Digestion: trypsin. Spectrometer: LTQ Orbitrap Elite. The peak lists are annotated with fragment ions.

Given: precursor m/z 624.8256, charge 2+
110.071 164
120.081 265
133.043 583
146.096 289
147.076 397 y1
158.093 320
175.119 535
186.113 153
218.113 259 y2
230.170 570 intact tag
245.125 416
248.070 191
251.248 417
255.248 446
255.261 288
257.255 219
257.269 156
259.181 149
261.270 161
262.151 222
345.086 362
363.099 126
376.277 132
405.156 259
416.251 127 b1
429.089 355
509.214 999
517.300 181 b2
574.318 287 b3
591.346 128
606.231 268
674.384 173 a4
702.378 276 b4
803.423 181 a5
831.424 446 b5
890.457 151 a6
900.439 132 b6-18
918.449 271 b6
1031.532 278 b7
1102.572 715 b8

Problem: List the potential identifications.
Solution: {"(+229.16)-WTGQESLAQ": "99%"}

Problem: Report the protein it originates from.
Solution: Serine hydroxymethyltransferase (A0A3Q2C8F6), residues 71 to 79.

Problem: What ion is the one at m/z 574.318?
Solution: Ion b3 is the peak at m/z 574.318: the first 3 residues (WTG), charge 1+.

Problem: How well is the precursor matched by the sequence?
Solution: m/z (calc) = 624.8247; error = +1.4 ppm.

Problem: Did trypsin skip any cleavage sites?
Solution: Count: 0.